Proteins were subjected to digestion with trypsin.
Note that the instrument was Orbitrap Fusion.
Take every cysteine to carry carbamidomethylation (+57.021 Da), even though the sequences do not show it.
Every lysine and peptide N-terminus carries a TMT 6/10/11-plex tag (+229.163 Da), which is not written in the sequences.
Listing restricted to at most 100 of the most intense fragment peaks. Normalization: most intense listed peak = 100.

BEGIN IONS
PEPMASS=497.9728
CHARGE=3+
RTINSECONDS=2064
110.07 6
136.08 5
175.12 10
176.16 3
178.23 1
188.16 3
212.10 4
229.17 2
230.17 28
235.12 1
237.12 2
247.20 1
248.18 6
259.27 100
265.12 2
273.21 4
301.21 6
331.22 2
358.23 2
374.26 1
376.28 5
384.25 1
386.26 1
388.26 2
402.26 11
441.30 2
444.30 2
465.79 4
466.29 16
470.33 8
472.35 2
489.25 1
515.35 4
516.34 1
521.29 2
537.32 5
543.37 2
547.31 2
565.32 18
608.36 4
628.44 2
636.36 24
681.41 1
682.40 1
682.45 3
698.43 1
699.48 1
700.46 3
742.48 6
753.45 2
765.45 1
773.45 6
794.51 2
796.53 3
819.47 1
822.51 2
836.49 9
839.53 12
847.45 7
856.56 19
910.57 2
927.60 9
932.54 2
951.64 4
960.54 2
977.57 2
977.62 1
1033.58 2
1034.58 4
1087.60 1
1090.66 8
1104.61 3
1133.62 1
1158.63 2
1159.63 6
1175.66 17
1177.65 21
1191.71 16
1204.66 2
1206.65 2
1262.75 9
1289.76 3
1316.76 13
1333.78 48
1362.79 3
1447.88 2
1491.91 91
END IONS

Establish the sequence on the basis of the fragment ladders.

For precursor m/z 497.9728 and charge 3+: neutral mass 1490.897 Da.

y ions in order from the C-terminus, measured from water plus a proton (19.018):
y1 175.12: +156.10 = R
y 856.56: +681.44 = a gap, left open
y 927.60: +71.04 = A
y 1090.66: +163.06 = Y
y 1191.71: +101.05 = T
Remaining mass between the last y ion and MH+: 300.19 = A with the terminal +229.16

b ions read from the N-terminal end; the starting point is a proton (1.007):
b1 301.21: +300.20 = A with the terminal +229.16
b2 402.26: +101.05 = T
b3 565.32: +163.06 = Y
b4 636.36: +71.04 = A
b6 847.45: +211.09 = a mass that would fit N + P
b7 960.54: +113.09 = L/I
Step from the final b ion to the whole peptide (MH+ - H2O): 513.35 = a mass that would fit K(+229.16) + R

Between the cleavages of b 960.54 and y 175.12, by the precursor mass: 357.25 = K(+229.16)

Result: ATYA[211.09]LKR, incomplete where a mass is shown. L stands for leucine or isoleucine, which have the same mass.

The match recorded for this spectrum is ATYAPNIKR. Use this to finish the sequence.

211.09 = PN (calculated 211.096)
Total: 1490.897 Da calculated, 1490.897 Da from the precursor.

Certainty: 99%
Identified fragments: imm(Y) at 136.08 | y1 at 175.12 | whole tag at 230.17 | a1 at 273.21 | b1 at 301.21 | a2 at 374.26 | b2-H2O at 384.25 | b2 at 402.26 | y2-NH3 at 515.35 | a3 at 537.32 | b3-H2O at 547.31 | b3 at 565.32 | a4 at 608.36 | y3-NH3 at 628.44 | b4 at 636.36 | int. PNIK at 682.45 | y4-NH3 at 742.48 | y5-NH3 at 839.53 | b6 at 847.45 | y5 at 856.56 | y6-NH3 at 910.57 | y6 at 927.60 | b7 at 960.54 | y7 at 1090.66 | y8 at 1191.71 | parent at 1491.91